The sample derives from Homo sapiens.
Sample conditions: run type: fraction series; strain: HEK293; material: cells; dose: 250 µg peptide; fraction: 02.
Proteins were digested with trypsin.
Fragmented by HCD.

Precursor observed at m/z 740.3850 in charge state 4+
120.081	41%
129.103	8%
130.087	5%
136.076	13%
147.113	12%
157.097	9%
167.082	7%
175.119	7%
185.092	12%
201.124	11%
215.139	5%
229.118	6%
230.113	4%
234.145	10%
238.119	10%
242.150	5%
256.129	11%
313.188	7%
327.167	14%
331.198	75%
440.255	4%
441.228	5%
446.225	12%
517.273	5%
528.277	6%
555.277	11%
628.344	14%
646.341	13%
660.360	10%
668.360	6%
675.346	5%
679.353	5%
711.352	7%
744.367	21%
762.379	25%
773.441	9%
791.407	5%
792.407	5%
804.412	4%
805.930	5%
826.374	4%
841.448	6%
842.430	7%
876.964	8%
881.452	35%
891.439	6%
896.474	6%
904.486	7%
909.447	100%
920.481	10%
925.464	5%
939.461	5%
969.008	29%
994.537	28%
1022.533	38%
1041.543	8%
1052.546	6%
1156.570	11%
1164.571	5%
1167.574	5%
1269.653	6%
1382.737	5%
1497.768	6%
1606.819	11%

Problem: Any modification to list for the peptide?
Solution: Nope.

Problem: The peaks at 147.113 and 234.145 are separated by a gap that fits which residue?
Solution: Here the gap is 87.032, a match for serine (S) with its residue mass of 87.032.

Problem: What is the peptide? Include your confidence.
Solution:
1) LREEFSFIPSAALDLLDHMLTLDPSK (high)

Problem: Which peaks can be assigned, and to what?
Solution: b7 (909.447) | y3 (331.198) | imm. F (120.081) | b8 (1022.533) | a7 (881.452) | y18 2+ (969.008) | a8 (994.537) | b6 (762.379) | b6-H2O (744.367) | int PSAA (327.167) | y18 3+ (646.341) | int PS (185.092) | y4 (446.225) | y1 (147.113) | int PSAALD (555.277) | y10 (1156.570) | b4-NH3 2+ (256.129) | int LD-CO (201.124) | y17 2+ (920.481) | y2 (234.145) | y6 (660.360) | y7 (773.441) | y3-H2O 2+ (157.097) | y9 (1041.543) | y16 2+ (876.964) | y1-H2O (129.103) | int PS-H2O (167.082) | y3-H2O (313.188) | y8 (904.486) | int LD (229.118) | y11 (1269.653) | y15 2+ (841.448) | b7-H2O (891.439) | y13 (1497.768) | b4 (528.277) | y1-NH3 (130.087) | b5 (675.346) | y14 2+ (805.930) | int LT (215.139) | y12 (1382.737) | int SAA (230.113)

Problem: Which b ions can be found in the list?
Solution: b4, b5, b6, b7 and b8.

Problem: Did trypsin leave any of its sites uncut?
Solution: Uncut after R2; total 1.

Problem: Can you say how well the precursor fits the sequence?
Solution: Expected m/z 740.3875; deviation -3.4 ppm.

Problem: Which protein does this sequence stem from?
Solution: Cyclin-dependent kinase 12 (CDK12, Q9NYV4), residues 982 to 1007.